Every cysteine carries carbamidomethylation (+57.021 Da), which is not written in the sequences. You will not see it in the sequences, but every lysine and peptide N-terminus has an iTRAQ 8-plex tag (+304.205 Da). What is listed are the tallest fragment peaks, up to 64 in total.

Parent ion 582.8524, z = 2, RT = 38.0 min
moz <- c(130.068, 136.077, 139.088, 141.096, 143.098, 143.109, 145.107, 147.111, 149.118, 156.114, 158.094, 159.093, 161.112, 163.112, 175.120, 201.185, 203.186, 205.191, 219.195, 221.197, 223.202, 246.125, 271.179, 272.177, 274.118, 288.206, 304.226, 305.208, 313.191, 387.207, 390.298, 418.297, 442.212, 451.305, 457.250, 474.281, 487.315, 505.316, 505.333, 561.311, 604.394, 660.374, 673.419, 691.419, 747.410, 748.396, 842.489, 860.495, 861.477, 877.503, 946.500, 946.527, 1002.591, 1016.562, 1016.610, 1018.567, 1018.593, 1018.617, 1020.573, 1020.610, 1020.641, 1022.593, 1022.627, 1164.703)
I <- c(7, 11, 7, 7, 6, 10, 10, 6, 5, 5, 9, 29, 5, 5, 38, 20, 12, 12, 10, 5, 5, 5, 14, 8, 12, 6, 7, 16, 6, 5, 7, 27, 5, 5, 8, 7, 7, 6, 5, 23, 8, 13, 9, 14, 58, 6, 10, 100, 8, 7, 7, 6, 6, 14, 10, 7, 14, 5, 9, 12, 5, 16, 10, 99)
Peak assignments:
1164.703 → precursor+
747.410 → y6+
175.120 → y1+
159.093 → W immonium
418.297 → b1+
561.311 → y4+
691.419 → b4+
271.179 → y2-NH3+
660.374 → y5+
158.094 → y1-NH3+
673.419 → b4-H2O+
604.394 → b3+
457.250 → y3-NH3+
487.315 → b2-H2O+
877.503 → b5+
390.298 → a1+
474.281 → y3+
288.206 → y2+
505.333 → b2+
First choice: ISVSWLR
Assignment confidence: high, 99%
Alternatives: n/a
Modified residues: only the fixed ones | Formula: C47[13C]7H89N14[15N]O13 | Intensity explained: 46% | Backbone bonds with an ion: 6 of 6 | Species: Felis catus | Observed mass: 1163.690 Da | Residues the ladder does not order: none

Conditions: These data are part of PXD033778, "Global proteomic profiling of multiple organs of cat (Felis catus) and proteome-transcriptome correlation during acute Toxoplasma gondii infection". Taxonomy: Felis catus. The sample: time: 7 days post-infection. Proteins were subjected to digestion with trypsin. The measurements were made on TripleTOF 5600.